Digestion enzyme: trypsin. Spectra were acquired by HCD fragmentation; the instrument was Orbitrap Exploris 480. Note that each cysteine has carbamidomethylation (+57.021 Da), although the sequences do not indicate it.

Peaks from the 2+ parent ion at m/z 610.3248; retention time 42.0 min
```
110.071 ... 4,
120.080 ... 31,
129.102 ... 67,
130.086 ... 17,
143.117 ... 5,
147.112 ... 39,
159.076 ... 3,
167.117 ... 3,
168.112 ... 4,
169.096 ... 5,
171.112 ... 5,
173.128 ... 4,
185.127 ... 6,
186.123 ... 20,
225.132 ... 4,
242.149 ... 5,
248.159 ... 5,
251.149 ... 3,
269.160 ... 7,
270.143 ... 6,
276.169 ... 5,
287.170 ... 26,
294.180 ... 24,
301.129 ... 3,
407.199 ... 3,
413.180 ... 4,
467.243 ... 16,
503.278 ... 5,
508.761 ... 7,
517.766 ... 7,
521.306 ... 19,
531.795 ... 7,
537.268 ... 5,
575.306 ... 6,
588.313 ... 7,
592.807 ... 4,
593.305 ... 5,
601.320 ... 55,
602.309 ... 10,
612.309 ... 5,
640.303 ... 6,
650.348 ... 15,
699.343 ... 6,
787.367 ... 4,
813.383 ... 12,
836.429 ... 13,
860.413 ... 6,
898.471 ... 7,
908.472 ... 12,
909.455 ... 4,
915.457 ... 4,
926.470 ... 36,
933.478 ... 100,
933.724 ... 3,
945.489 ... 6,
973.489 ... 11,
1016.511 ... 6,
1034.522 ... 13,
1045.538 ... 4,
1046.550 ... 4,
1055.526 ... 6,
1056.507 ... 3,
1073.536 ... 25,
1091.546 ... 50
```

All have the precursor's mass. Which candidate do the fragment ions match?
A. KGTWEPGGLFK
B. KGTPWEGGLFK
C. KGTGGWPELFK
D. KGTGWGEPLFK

Answer: B

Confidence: 0.99
Peak identities:
ion	m/z
y1+	147.11
y2+	294.18
y5+	521.31
y6+	650.35
y7+	836.43
y8+	933.48
y8++	467.24
y9+	1034.52
y9++	517.77
y10+	1091.55
b2+	186.12
b3+	287.17
b6+	699.34
b8+	813.38
b8++	407.20
b9+	926.47
b10+	1073.54
b10++	537.27
y1-H2O+	129.10
y1-NH3+	130.09
y2-H2O+	276.17
y9-H2O+	1016.51
y9-H2O++	508.76
b2-H2O+	168.11
b2-NH3+	169.10
b3-H2O+	269.16
b3-NH3+	270.14
b10-H2O+	1055.53
b10-NH3+	1056.51
a9+	898.47
a10+	1045.54
precursor-H2O++	601.32
int. GL-CO	143.12
int. GT	159.08
int. GL	171.11
int. PWE	413.18
int. PWEGGL	640.30
Imm-F	120.08
a10+ 13C	1046.55